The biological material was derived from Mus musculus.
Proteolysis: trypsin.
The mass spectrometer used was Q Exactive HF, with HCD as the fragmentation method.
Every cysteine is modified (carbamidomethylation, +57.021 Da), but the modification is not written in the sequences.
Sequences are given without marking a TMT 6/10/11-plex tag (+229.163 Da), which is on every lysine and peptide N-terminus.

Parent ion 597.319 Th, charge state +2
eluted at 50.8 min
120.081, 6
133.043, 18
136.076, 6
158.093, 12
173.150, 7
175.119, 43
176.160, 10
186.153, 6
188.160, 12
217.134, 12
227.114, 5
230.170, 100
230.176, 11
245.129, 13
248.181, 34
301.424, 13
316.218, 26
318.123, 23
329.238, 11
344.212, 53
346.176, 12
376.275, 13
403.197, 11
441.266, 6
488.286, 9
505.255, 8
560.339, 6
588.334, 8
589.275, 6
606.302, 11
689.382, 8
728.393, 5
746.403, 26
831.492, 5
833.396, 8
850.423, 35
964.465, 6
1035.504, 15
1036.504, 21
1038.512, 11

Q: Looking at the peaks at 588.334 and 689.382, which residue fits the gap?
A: With a residue mass of 101.048, threonine (T) matches the gap of 101.048.

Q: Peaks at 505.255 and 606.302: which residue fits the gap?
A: Here the gap is 101.047, a match for threonine (T) with its residue mass of 101.048.

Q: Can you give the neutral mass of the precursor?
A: Applying (m/z − 1.00728) × 2 yields 1192.623 Da.

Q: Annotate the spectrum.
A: y1 +R at 175.119; y4 +GLC at 505.255; y5 +T at 606.302; y7 +PF at 850.423; b1 +N at 344.212; b2 +P at 441.266; b3 +F at 588.334; b4 +T at 689.382; b5 +G at 746.403; y1-17 at 158.093; y2-17 at 318.123; y5-17 at 589.275; y7-17 at 833.396; b5-18 at 728.393; a1 at 316.218; a3 at 560.339; PF-28 internal at 217.134; PF internal at 245.129; PFT internal at 346.176; PFTG internal at 403.197; imm F at 120.081; imm C(cam) at 133.043; intact tag at 230.170

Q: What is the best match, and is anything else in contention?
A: NPFTGLCR (confidence 99%)

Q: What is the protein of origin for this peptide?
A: Diacylglycerol lipase-beta (Daglb, Q91WC9), residues 298 to 305.